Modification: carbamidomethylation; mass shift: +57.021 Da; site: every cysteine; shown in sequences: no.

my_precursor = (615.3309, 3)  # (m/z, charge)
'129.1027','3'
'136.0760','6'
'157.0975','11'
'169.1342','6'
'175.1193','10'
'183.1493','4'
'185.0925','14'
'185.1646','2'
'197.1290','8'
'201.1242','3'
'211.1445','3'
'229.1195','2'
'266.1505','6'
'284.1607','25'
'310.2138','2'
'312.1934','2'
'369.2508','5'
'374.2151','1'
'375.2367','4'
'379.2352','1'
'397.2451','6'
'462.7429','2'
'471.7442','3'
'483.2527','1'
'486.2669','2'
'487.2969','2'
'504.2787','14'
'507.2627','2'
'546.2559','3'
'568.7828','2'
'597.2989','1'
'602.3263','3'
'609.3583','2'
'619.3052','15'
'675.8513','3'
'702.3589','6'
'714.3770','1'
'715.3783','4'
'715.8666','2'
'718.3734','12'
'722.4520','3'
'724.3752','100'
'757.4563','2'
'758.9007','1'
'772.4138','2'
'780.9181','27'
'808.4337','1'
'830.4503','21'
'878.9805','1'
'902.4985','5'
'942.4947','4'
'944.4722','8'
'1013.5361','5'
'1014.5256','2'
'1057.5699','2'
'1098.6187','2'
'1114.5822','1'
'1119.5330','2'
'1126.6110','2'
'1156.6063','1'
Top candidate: SPVLPITPDAIVDETVR with a sodium ion in place of a proton (+21.982 Da); the site is not settled - 90%
Precursor neutral mass: 1842.971 Da
Matched peaks: a2 at 157.10 | int PV-28 at 169.13 | y1 at 175.12 | int LP-28 at 183.15 | b2 at 185.09 | int PV at 197.13 | int TV at 201.12 | int LP at 211.14 | b3-18 at 266.15 | b3 at 284.16 | int PVL at 310.21 | int PIT at 312.19 | a4 at 369.25 | y3 at 375.24 | b4-18 at 379.24 | b4 at 397.25 | y4-18 at 486.27 | y4 at 504.28 | int PITPD[Cation:Na] at 546.26 | y10^2 at 568.78 | y5 at 619.31 | y12^2 at 675.85 | y13-17^2 at 715.87 | y6 at 718.37 | y13^2 at 724.38 | y14^2 at 780.92 | y15^2 at 830.45 | y16^2 at 878.98 | y8 at 902.50 | b9 at 942.49 | b10 at 1013.54 | a11 at 1098.62 | y10-17 at 1119.53 | b11 at 1126.61

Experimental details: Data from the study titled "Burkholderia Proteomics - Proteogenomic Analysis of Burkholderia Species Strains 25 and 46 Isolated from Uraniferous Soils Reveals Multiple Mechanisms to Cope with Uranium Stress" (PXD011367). The sample was obtained from Burkholderia sp. H5.7(2011). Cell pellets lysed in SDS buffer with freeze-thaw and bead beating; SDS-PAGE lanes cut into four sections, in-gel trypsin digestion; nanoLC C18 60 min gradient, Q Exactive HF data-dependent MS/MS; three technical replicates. Sample details: strain: SRS-46; genome: SAMN08567954; material: cells; treatment: untreated (no uranium); dose: 0 µM uranium; time: 1 day; medium: 4 M medium with 0.04% yeast extract. Proteins were digested with trypsin.